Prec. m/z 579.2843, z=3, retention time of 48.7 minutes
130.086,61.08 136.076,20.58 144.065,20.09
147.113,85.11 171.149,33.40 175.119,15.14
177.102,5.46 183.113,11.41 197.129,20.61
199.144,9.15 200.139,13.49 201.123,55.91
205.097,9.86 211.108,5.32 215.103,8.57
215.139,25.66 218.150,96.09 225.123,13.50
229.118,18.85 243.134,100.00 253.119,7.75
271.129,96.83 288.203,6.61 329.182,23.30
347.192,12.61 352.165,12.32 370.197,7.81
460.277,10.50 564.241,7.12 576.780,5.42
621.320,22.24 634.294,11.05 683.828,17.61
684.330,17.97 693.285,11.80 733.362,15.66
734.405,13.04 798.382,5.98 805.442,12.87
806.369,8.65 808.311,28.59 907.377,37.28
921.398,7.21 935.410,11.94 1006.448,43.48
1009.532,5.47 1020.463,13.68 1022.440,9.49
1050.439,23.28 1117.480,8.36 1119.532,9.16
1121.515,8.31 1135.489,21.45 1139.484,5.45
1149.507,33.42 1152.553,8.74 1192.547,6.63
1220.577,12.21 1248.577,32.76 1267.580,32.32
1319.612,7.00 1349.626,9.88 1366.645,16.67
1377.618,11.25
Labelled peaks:
147.11: y1+ +K
218.15: y2+ +A
347.19: y3+ +E
460.28: y4+ +I
1152.55: y9+
576.78: y9++
1267.58: y10+ +D
634.29: y10++
1366.65: y11+ +V
683.83: y11++
733.36: y12++ +V
271.13: b2+ +(ac)-VE
370.20: b3+ +V
130.09: y1-NH3+
200.14: y2-H2O+
201.12: y2-NH3+
329.18: y3-H2O+
1349.63: y11-NH3+
253.12: b2-H2O+
243.13: a2+
171.15: internal-VV-CO
199.14: internal-VV
211.11: internal-EV-H2O
215.10: internal-VD
229.12: internal-EV
564.24: internal-ERYD
136.08: Imm-Y
684.33: y11++ iso1
Peptide: (ac)-VEVVDEERYDIEAK (confidence 99%)
Modified residues: acetylation on the N-terminus
Calculated mass: 1734.8312 Da
Bonds covered: 8 of 13
Protein: Troponin I, slow skeletal muscle (TNNI1, P19237)
Species: Homo sapiens
Measured neutral mass: 1734.831 Da

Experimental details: The specimen is from Homo sapiens. Conditions of this sample: clinical group: histologically normal; time: fetal; material: heart; extract: SDS-PAGE gel protein fractionation; method: gel fractionation, LTQ Orbitrap Velos; fraction: 20. Proteolytic enzyme: trypsin. MS/MS fragmentation: HCD.